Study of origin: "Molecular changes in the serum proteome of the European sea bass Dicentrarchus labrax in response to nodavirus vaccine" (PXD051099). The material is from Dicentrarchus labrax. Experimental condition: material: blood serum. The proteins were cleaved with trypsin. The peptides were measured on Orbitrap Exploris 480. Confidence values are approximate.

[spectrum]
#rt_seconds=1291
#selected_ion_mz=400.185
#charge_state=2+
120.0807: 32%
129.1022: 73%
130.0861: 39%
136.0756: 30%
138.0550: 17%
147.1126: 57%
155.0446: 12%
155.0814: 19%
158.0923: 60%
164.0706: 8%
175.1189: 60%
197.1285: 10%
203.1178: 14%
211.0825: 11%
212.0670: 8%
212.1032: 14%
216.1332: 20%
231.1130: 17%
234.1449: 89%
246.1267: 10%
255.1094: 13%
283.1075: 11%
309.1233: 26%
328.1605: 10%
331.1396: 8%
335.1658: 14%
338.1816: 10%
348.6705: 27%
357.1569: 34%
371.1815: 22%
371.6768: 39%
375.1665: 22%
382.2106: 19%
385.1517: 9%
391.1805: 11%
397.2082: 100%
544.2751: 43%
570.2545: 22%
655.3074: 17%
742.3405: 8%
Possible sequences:
1. GN(-17.03)TFYSK (0.75)
2. none of these (0.25)
Precursor neutral mass: 798.355 Da
Marked peaks:
120.08 → imm. F
129.10 → y1-H2O
130.09 → y1-NH3
136.08 → imm. Y
147.11 → y1
155.04 → b2
216.13 → y2-H2O
234.14 → y2
371.68 → y6(2+)
385.15 → b4-H2O
391.18 → precursor-H2O(2+)
397.21 → y3
544.28 → y4
742.34 → y6